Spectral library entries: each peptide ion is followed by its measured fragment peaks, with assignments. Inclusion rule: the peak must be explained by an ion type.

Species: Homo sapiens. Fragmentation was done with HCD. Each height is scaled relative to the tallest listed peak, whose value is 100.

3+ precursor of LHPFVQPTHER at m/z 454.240
110.072,31% (imm(H))
120.081,8% (imm(F))
175.119,14% (y1)
217.134,47% (int(PF-CO))
221.114,5% (y3^2)
223.156,26% (a2)
226.119,2% (int(QP))
228.135,5% (int(VQ))
245.129,51% (int(PF))
251.151,91% (b2)
304.163,6% (y2)
320.165,7% (y5^2)
344.198,19% (int(PFV))
375.682,9% (y6-NH3^2)
424.194,2% (y3-NH3)
441.221,12% (y3)
472.254,9% (int(PFVQ))
495.273,5% (b4)
507.263,3% (y8^2)
507.767,3% (y8^2 M+1)
542.270,9% (y4)
546.789,2% (y9-H2O^2)
547.281,7% (y9-NH3^2)
555.791,18% (y9^2)
594.341,6% (b5)
621.312,5% (y5-H2O)
622.293,8% (y5-NH3)
639.323,100% (y5)
749.374,5% (y6-H2O)
750.356,14% (y6-NH3)
767.382,27% (y6)
849.425,4% (y7-NH3)
866.451,36% (y7)
996.492,5% (y8-NH3)
1013.515,14% (y8)
Reliability: 90%

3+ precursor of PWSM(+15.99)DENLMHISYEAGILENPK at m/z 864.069
102.055,7% (imm(E))
110.072,100% (imm(H))
129.102,42% (y1-H2O)
130.086,15% (y1-NH3)
136.076,29% (imm(Y))
143.119,9% (int(GI-CO))
147.113,25% (y1)
159.091,38% (imm(W))
171.112,6% (int(GI))
173.128,15% (int(IS-CO))
200.138,11% (int(NL-CO))
201.124,13% (int(IS))
226.154,13% (y2-H2O)
228.134,6% (int(NL))
242.149,6% (int(AGI))
244.166,51% (y2)
256.144,51% (a2)
284.140,38% (b2)
284.195,9% (int(GIL))
341.181,14% (y3-NH3)
358.209,26% (y3)
487.250,12% (y4)
600.332,17% (y5)
629.253,16% (b10^2)
629.754,16% (b10^2 M+1)
770.435,12% (y7)
841.483,19% (y8)
939.391,9% (b16^2)
970.514,13% (y9)
989.398,12% (b8)
1120.442,12% (b9)
1133.574,14% (y10)
1220.616,50% (y11)
1333.708,20% (y12)
1470.748,6% (y13)
1471.753,6% (y13 M+1)
Reliability: 95%

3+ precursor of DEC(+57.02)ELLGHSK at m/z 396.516
110.071,18% (imm(H))
129.102,42% (y1-H2O)
130.086,13% (y1-NH3)
147.112,21% (y1)
195.088,20% (int(GH))
214.615,8% (y4^2)
216.134,4% (y2-H2O)
217.082,13% (a2)
225.098,11% (int(HS))
234.144,22% (y2)
245.076,4% (b2)
264.108,11% (int(GHS-H2O))
271.157,15% (y5^2)
282.119,13% (int(GHS))
308.170,12% (int(LGH))
327.699,11% (y6^2)
353.189,4% (y3-H2O)
371.202,16% (y3)
383.216,18% (y7-H2O^2)
410.213,20% (y4-H2O)
428.224,100% (y4)
523.296,12% (y5-H2O)
541.308,75% (y5)
636.380,9% (y6-H2O)
654.393,33% (y6)
765.420,4% (y7-H2O)
783.439,7% (y7)
Reliability: 99%